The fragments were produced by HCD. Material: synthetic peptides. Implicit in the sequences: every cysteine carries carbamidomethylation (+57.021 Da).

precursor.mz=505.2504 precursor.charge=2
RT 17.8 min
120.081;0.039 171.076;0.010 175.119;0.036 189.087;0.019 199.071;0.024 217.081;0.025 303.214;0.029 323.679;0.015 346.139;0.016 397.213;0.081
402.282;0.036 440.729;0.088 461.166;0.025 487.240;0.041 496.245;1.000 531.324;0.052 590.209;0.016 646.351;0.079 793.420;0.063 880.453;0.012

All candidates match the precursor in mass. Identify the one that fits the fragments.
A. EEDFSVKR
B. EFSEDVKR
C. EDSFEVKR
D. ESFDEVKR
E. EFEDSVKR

Best fit: D

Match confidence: 99%
Fragment ions: 496.245 [precursor-H2O(2+)], 440.729 [y(7)(2+)], 397.213 [y(6)(2+)], 646.351 [y(5)], 793.420 [y(6)], 531.324 [y(4)], 120.081 [imm. F], 175.119 [y(1)], 402.282 [y(3)], 303.214 [y(2)], 461.166 [b(4)-H2O], 217.081 [b(2)], 199.071 [b(2)-H2O], 189.087 [a(2)], 346.139 [b(3)-H2O], 590.209 [b(5)-H2O], 323.679 [y(5)(2+)], 880.453 [y(7)]